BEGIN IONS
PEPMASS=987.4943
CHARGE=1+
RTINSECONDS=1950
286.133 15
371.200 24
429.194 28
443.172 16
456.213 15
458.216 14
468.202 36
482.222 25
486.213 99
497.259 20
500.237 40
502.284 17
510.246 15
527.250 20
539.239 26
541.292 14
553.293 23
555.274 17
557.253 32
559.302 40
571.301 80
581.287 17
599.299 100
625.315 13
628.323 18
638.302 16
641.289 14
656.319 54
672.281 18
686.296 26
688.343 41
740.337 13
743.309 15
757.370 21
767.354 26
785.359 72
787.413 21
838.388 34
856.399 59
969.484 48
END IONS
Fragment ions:
502.284	y5
559.302	y6 +G
688.343	y7 +E
787.413	y8 +V
429.194	b4
486.213	b5 +G
599.299	b6 +I
656.319	b7 +G
785.359	b8 +E
856.399	b9 +A
541.292	y6-H2O
468.202	b5-H2O
581.287	b6-H2O
638.302	b7-H2O
767.354	b8-H2O
838.388	b9-H2O
458.216	a5
571.301	a6
628.323	a7
757.370	a8
969.484	prec-H2O
286.133	VEG internal
Best candidate: AEVEGIGEAL
Estimated confidence: 99%
Mods: none
Chemical formula: C42H70N10O17
Calculated monoisotopic mass: 986.4920 Da
Precursor mass error: -5.1 ppm
Matched intensity: 70%
Protein match: Meiotic recombination protein REC8 homolog (REC8, O95072)
Position in protein: 245-254
Taxon: Homo sapiens
Observed mass: 986.487 Da
Order not shown by the fragments: A1-E2

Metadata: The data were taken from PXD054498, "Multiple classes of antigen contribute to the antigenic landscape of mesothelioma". organism=Homo sapiens. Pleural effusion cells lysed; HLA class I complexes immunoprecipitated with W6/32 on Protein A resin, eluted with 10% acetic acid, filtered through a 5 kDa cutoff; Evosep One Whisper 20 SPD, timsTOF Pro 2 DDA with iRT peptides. The peptides were measured without protease digestion. The instrument used was Bruker Daltonics timsTOF series.